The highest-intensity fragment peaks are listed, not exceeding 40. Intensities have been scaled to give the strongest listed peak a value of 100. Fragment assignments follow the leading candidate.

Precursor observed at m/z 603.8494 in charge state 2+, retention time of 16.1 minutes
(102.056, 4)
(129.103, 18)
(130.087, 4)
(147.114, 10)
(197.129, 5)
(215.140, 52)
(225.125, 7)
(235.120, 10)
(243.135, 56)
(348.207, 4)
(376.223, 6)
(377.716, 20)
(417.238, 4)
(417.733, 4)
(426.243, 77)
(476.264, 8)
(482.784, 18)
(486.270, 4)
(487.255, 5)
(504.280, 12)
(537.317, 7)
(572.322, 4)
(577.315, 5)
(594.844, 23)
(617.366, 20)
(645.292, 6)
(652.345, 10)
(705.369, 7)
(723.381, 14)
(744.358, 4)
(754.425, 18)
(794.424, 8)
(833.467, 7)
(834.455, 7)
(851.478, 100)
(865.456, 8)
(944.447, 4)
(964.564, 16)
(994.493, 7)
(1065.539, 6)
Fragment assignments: 147.114 is y1, 376.223 is y3, 504.280 is y4, 617.366 is y5, 754.425 is y6, 377.716 is y6^2+, 851.478 is y7, 426.243 is y7^2+, 964.564 is y8, 482.784 is y8^2+, 243.135 is b2, 129.103 is y1-18, 130.087 is y1-17, 486.270 is y4-18, 487.255 is y4-17, 833.467 is y7-18, 834.455 is y7-17, 417.238 is y7-18^2+, 417.733 is y7-17^2+, 225.125 is b2-18, 572.322 is b5-18, 102.056 is a1, 215.140 is a2, 594.844 is prec-18^2+, 235.120 is internal PH, 348.207 is internal LPH, 476.264 is internal PHIQ, 577.315 is internal PHIQT, 705.369 is internal PHIQTQ
Proposed peptide: EILPHIQTQK, probability 99%
Mods: none
Elemental formula: C54H91N15O16
Error: +6.1 ppm
Explained intensity: 87%
Bond coverage: 7 of 9
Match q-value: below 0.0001
Protein: Pyridine nucleotide-disulfide oxidoreductase (C3Y92_19830, A0A4P6HQF6)
Residues: 462-471
Measured neutral mass: 1205.684 Da
Looks chimeric with: GKDSEQVAEAAADAYKR/3 at m/z 603.63, with 537.317 is y4, 645.292 is b6, 652.345 is y5, 723.381 is y6, 744.358 is b7, 794.424 is y7, 865.456 is y8, 1065.539 is y10

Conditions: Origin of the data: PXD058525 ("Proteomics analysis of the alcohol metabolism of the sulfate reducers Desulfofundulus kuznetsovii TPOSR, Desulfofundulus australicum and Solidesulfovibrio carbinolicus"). Sample conditions: material: cells; genotype: wild type; treatment: electron donor: ethanol; dose: 20 mM; medium: sulfate basal medium with cobalt and vitamin B12; time: mid-exponential phase. Enzyme used for proteolysis: trypsin. Note that the data were acquired on Orbitrap Exploris 480 with HCD fragmentation.